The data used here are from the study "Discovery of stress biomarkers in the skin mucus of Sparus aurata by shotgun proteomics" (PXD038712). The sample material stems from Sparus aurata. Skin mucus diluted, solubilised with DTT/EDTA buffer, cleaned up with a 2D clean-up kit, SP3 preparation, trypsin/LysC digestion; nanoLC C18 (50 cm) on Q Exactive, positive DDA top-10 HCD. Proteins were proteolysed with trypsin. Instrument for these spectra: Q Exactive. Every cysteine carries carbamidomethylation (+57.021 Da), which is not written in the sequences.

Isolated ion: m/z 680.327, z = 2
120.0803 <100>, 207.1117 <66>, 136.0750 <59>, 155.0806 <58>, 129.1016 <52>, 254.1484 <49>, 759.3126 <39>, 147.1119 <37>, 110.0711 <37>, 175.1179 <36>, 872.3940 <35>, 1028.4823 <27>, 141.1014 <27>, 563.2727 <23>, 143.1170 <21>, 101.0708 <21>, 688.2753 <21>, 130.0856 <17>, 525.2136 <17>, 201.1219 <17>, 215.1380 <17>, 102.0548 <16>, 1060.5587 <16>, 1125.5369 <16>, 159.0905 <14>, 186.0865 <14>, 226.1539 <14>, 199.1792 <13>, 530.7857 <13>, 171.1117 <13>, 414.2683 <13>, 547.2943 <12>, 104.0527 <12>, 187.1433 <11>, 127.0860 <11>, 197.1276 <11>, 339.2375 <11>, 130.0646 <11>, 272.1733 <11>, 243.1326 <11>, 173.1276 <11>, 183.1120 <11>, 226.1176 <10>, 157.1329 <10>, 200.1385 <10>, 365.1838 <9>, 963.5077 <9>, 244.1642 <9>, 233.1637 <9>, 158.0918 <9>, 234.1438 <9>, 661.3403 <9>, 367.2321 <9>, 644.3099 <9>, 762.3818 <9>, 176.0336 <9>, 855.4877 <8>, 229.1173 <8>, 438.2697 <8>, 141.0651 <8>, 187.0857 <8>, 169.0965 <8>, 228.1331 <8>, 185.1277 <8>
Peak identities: 104.05: imm M, 120.08: imm F, 129.10: y1-H2O, 130.09: y1-NH3, 136.08: imm Y, 147.11: y1, 207.11: a2, 234.14: y2, 254.15: internal PGV, 365.18: y3, 367.23: internal PGVL, 438.27: internal PGVLA, 525.21: y4, 563.27: y10++, 688.28: y5, 759.31: y6, 872.39: y7, 1028.48: y9, 1125.54: y10
Rank 1: SFPGVLAYCMSK [confident]
Elemental formula: C61H94N14O17S2; Theoretical neutral mass: 1358.6363 Da; Explained intensity: 49%; Cleavages seen: 9 of 11; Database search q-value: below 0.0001; Source protein: Zgc:101858 (zgc:101858, A0A671XMP5); Measured neutral mass: 1358.639 Da; Order not fixed by the main ion series: S1-F2, G4-V5